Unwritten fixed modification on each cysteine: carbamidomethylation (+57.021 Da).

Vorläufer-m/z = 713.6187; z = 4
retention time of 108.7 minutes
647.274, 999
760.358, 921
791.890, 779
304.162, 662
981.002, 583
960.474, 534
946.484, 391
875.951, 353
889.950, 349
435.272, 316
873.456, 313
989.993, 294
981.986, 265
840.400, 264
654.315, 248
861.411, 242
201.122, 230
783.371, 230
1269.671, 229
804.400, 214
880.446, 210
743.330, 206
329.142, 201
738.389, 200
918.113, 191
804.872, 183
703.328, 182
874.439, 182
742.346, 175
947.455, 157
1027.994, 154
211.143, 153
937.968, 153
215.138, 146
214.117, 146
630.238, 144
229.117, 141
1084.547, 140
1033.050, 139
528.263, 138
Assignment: VNDILELYGILSVDPVLSILNNDER with a calcium ion in place of two protons (+37.947 Da) (unlocalised)
Chance of being right: 0.90
Protein match: Mini-chromosome maintenance complex-binding protein (MCMBP, Q9BTE3); Position in protein: 252-276; Organism: Homo sapiens; Observed mass: 2850.446 Da
Fragment matches:
m/z 201.12: int(LS)
m/z 214.12: b2+
m/z 229.12: int(DI)
m/z 304.16: y2+
m/z 329.14: b3+
m/z 630.24: y5-NH3+
m/z 647.27: y5+
m/z 703.33: y12-NH3++
m/z 742.35: y6-H2O+
m/z 743.33: y6-NH3+
m/z 760.36: y6+
m/z 804.87: y14++
m/z 861.41: y15++
m/z 873.46: y7+
m/z 937.97: y17-NH3++
m/z 946.48: y17++
m/z 960.47: y8+
m/z 1027.99: y18++
m/z 1084.55: y19++
m/z 1269.67: y11+

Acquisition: The sample comes from Homo sapiens. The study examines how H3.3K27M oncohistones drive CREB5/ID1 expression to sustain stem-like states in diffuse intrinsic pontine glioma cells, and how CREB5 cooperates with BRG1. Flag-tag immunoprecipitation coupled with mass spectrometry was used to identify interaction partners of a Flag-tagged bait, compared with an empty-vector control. Experimental condition: material: anti-Flag immunoprecipitate from whole-cell lysate; extract: Flag affinity pull-down, SDS-PAGE gel bands. Digestion of the proteins employed trypsin. The instrument in this experiment was Q Exactive HF; ions were fragmented by HCD.